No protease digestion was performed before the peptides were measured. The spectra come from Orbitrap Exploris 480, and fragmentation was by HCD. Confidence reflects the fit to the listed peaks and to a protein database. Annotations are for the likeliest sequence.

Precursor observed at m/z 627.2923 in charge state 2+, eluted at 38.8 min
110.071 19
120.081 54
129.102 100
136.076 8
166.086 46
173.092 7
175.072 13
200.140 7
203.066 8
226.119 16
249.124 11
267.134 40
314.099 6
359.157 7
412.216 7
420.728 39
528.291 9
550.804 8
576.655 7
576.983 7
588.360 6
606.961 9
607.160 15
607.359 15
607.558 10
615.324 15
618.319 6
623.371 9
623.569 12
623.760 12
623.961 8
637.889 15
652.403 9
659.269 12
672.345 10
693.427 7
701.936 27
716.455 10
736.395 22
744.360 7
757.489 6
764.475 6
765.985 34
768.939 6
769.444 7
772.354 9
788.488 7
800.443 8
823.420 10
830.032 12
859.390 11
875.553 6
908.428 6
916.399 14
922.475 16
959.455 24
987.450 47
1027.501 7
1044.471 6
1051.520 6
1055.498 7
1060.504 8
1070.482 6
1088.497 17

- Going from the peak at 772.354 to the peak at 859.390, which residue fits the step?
  Observed 87.036, residue mass 87.032, matched to serine (S).

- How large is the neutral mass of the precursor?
  Applying (m/z − 1.00728) × 2 yields 1252.570 Da.

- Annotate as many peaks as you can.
  y_1 +F: 166.086
y_2 +T: 267.134
y_9: 922.475
y_10 +E: 1051.520
b_2 +DS: 203.066
b_6: 659.269
b_7 +I: 772.354
b_8 +S: 859.390
b_10 +GA: 987.450
b_11 +T: 1088.497
y_2-H2O: 249.124
b_3-H2O: 314.099
b_11-H2O: 1070.482
a_2: 175.072
a_7: 744.360
a_10: 959.455
a_11: 1060.504
imm F: 120.081

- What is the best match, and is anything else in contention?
    DSEGNRISGATF (very high)

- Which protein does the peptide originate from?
  Proteasome subunit beta type-5 (PSMB5, P28074, Homo sapiens), residues 174 to 185.

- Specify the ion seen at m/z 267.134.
  That peak, m/z 267.134, is y_2: the last 2 residues (TF), charge 1+.

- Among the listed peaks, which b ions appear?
  b2, b6, b7, b8, b10 and b11.